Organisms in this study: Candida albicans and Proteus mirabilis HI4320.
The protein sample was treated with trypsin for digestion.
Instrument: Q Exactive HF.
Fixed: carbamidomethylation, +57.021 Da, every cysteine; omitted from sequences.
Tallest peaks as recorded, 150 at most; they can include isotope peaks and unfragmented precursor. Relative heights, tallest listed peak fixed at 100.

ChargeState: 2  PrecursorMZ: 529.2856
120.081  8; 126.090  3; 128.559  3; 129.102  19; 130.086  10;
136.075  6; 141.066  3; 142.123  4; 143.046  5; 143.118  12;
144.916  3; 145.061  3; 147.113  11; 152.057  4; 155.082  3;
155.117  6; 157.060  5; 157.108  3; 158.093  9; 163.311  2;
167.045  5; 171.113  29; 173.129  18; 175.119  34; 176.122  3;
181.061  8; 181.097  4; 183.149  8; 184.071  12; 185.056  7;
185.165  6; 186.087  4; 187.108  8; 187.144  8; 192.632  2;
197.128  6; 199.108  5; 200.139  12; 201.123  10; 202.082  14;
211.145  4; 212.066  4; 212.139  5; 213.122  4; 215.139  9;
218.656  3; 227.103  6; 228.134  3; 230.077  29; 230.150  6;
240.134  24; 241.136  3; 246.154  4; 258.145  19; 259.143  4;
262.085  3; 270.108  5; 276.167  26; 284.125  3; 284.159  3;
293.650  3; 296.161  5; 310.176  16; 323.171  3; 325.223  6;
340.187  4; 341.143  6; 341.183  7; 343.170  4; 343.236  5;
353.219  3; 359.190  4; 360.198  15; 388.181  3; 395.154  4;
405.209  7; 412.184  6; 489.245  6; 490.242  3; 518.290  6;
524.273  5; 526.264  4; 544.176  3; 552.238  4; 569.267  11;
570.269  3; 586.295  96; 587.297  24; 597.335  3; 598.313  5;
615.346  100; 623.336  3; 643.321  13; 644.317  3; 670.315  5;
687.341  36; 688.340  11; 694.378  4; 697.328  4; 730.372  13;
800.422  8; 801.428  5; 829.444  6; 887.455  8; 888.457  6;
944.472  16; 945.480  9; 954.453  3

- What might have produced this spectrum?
  LGSLTPENAR, probability 0.99

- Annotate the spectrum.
  - a2, 143.118
- y1-H2O, 157.108
- y1-NH3, 158.093
- b2, 171.113
- y1, 175.119
- y1 isotope, 176.122
- a3, 230.150
- b3-H2O, 240.134
- b3-H2O isotope, 241.136
- y2, 246.154
- b3, 258.145
- y5²⁺, 293.650
- int(PEN), 341.143
- y3-NH3, 343.170
- b4-H2O, 353.219
- int(GSLT), 359.190
- y3, 360.198
- int(PENA), 412.184
- y4, 489.245
- y5-NH3, 569.267
- y5-NH3 isotope, 570.269
- y5, 586.295
- y5 isotope, 587.297
- y6-NH3, 670.315
- y6, 687.341
- y6 isotope, 688.340
- y7, 800.422
- y7 isotope, 801.428
- y8, 887.455
- y8 isotope, 888.457
- y9, 944.472
- y9 isotope, 945.480
Probable second peptide in the scan: NDVDPIETR/2 at m/z 529.76, with b2 230.077, y2 276.167, y3 405.209, y4 518.290, y5 615.346, y6 730.372, y7 829.444